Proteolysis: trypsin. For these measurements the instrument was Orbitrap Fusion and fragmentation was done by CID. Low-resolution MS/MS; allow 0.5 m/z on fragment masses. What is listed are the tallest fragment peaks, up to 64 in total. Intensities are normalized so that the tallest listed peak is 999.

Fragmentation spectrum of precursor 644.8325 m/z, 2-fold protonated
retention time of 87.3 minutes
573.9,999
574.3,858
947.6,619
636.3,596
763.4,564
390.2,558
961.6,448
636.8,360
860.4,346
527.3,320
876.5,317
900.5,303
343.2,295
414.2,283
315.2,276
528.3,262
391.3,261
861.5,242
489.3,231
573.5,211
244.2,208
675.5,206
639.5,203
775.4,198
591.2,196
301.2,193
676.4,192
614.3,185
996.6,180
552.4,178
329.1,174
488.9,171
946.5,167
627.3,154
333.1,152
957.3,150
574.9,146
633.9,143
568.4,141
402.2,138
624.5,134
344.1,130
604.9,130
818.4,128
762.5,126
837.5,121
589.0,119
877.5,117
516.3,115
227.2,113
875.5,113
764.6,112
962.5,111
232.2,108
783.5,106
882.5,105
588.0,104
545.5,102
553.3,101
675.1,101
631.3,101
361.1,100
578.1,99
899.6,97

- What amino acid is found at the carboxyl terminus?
  Arginine, symbol R.

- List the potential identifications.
  DAGVALSWVGTGR, probability 99%

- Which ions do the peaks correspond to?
  * 232.2 = y_2 +GR
* 333.1 = y_3 +T
* 390.2 = y_4 +G
* 489.3 = y_5 +V
* 675.5 = y_6 +W
* 762.5 = y_7 +S
* 875.5 = y_8 +L
* 946.5 = y_9 +A
* 244.2 = b_3 +DAG
* 343.2 = b_4 +V
* 414.2 = b_5 +A
* 527.3 = b_6 +L
* 614.3 = b_7 +S
* 899.6 = b_9 +WV
* 315.2 = a_4 or y_3-H2O

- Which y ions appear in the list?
  y2, y3, y4, y5, y6, y7, y8 and y9.

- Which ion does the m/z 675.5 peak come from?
  Peak m/z 675.5 -> y_6: the last 6 residues (WVGTGR), charge 1+.

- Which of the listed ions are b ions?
  b3, b4, b5, b6, b7 and b9.

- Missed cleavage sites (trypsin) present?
  Count: 0.